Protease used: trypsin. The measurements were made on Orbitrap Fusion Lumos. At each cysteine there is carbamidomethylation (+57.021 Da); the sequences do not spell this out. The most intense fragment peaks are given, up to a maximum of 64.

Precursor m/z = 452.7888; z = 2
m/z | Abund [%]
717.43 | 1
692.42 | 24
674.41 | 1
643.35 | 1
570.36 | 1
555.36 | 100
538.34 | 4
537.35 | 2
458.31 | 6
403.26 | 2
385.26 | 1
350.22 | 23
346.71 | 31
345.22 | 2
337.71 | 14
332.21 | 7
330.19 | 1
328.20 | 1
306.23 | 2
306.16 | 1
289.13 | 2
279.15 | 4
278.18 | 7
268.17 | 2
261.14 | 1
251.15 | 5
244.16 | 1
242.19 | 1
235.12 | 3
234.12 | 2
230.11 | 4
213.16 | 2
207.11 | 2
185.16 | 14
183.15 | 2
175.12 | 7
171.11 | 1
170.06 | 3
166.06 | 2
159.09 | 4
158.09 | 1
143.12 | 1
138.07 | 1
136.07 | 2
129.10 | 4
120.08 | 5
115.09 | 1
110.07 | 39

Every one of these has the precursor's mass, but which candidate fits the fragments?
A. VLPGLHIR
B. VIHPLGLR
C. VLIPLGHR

It's B: VIHPLGLR.

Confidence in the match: 99%
Fragment ions: 110.07 -> immonium H; 143.12 -> LG-CO internal; 158.09 -> y1-NH3; 171.11 -> LG internal; 175.12 -> y1; 185.16 -> a2; 213.16 -> b2; 235.12 -> HP internal; 251.15 -> IH internal; 268.17 -> PLG internal; 278.18 -> y5²⁺; 328.20 -> y3-NH3; 332.21 -> b3-H2O; 345.22 -> y3; 346.71 -> y6²⁺; 350.22 -> b3; 403.26 -> y7²⁺; 458.31 -> y4; 538.34 -> y5-NH3; 555.36 -> y5; 692.42 -> y6